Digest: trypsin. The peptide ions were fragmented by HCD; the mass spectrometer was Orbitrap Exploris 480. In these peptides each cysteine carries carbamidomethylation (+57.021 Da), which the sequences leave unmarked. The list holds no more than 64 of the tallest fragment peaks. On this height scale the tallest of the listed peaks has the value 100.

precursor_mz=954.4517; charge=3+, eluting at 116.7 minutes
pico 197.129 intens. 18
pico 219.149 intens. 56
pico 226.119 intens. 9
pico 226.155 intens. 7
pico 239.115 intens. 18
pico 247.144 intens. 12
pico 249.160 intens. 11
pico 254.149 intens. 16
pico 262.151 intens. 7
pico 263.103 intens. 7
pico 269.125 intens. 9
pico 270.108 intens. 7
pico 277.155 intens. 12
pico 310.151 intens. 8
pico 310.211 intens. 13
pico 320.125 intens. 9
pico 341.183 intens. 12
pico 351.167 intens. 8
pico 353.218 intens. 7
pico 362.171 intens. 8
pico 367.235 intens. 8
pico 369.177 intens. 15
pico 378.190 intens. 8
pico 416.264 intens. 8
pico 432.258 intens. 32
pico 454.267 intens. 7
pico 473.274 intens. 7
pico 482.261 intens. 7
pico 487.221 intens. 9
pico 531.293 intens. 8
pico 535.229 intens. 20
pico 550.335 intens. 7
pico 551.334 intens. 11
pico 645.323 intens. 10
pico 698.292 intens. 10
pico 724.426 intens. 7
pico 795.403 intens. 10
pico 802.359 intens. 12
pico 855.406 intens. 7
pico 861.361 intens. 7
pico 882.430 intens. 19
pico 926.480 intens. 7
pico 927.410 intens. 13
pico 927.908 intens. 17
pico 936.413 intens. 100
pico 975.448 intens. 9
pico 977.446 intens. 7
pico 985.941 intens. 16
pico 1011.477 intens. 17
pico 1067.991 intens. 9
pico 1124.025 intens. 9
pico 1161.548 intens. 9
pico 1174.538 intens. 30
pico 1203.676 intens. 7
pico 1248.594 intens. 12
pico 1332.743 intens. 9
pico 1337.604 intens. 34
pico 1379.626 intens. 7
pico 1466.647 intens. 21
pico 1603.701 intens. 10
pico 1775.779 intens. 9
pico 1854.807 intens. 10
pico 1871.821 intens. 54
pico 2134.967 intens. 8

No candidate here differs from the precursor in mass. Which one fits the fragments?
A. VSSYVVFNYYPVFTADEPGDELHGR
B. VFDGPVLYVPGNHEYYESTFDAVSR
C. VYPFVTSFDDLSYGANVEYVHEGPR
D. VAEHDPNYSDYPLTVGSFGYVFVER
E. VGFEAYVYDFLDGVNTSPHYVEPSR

B (VFDGPVLYVPGNHEYYESTFDAVSR). Matches (b and y ions) = 0 for A, 16 for B, 0 for C, 0 for D and 1 for E.

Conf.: near certain
Peaks accounted for: {"936.413": "y(16)(2+)", "219.149": "a(2)", "1871.821": "y(16)", "1337.604": "y(11)", "432.258": "y(4)", "1174.538": "y(10)", "1466.647": "y(12)", "535.229": "internal PGNHE", "882.430": "y(8)", "197.129": "internal PV", "927.908": "y(16)-17(2+)", "1011.477": "y(9)", "254.149": "internal GPV", "985.941": "y(17)(2+)", "369.177": "internal DGPV", "927.410": "y(16)-18(2+)", "310.211": "internal PVL", "277.155": "internal LY", "802.359": "y(13)(2+)", "247.144": "b(2)", "249.160": "internal LY-28", "795.403": "y(7)", "698.292": "internal PGNHEY", "1603.701": "y(13)", "1854.807": "y(16)-17", "320.125": "internal FDG", "269.125": "internal PGN", "1124.025": "y(19)(2+)", "362.171": "b(3)", "367.235": "internal GPVL", "473.274": "internal PVLY", "262.151": "y(2)", "263.103": "internal FD", "270.108": "internal DGP", "977.446": "y(17)-17(2+)"}